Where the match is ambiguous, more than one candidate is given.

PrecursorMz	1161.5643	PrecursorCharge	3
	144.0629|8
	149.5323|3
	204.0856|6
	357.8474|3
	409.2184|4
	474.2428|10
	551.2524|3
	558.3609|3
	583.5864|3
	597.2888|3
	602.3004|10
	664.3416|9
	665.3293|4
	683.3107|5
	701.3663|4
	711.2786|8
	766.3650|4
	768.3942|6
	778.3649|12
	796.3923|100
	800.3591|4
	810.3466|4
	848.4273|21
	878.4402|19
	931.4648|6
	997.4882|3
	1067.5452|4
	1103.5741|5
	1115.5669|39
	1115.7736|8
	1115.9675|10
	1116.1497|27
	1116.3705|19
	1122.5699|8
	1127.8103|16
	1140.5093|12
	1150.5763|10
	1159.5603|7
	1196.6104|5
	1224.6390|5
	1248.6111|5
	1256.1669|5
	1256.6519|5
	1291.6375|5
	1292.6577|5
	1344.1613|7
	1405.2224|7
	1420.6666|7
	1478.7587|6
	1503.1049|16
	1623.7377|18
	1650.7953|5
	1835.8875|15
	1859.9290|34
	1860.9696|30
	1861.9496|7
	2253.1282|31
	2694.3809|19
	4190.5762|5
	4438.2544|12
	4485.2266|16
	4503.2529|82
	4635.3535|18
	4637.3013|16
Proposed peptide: [Carbamidomethyl]-HSQTTAIPSC[Carbamidomethyl]PEGTVPLYSGFSFLFVQGNQR (prob. 30%); or H[Carbamidomethyl]SQTTAIPSC[Carbamidomethyl]PEGTVPLYSGFSFLFVQGNQR (prob. 10%)
Neutral mass: 3481.671 Da
Identified fragments under the best match:
	144.0629|8 ?
	149.5323|3 ?
	204.0856|6 ?
	357.8474|3 ?
	409.2184|4 ?
	474.2428|10 y4
	551.2524|3 ?
	558.3609|3 ?
	583.5864|3 ?
	597.2888|3 ?
	602.3004|10 y5
	664.3416|9 ?
	665.3293|4 int. PLYSGF
	683.3107|5 b6
	701.3663|4 y6
	711.2786|8 ?
	766.3650|4 ?
	768.3942|6 a7
	778.3649|12 ?
	796.3923|100 b7
	800.3591|4 ?
	810.3466|4 ?
	848.4273|21 y7
	878.4402|19 ?
	931.4648|6 ?
	997.4882|3 ?
	1067.5452|4 ?
	1103.5741|5 ?
	1115.5669|39 ?
	1115.7736|8 ?
	1115.9675|10 ?
	1116.1497|27 ?
	1116.3705|19 ?
	1122.5699|8 ?
	1127.8103|16 ?
	1140.5093|12 b10
	1150.5763|10 ?
	1159.5603|7 ?
	1196.6104|5 ?
	1224.6390|5 ?
	1248.6111|5 ?
	1256.1669|5 ?
	1256.6519|5 ?
	1291.6375|5 ?
	1292.6577|5 ?
	1344.1613|7 y24(2+)
	1405.2224|7 ?
	1420.6666|7 ?
	1478.7587|6 ?
	1503.1049|16 ?
	1623.7377|18 b15
	1650.7953|5 ?
	1835.8875|15 ?
	1859.9290|34 y16
	1860.9696|30 ?
	1861.9496|7 ?
	2253.1282|31 ?
	2694.3809|19 ?
	4190.5762|5 ?
	4438.2544|12 ?
	4485.2266|16 ?
	4503.2529|82 ?
	4635.3535|18 ?
	4637.3013|16 ?

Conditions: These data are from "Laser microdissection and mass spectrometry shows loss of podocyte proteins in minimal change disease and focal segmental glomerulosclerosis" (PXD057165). Species sampled: Homo sapiens. Experimental condition: material: kidney glomeruli (laser-microdissected, FFPE biopsy); clinical group: minimal change disease. Peptides were produced with trypsin as the protease. Acquisition was done on Q Exactive.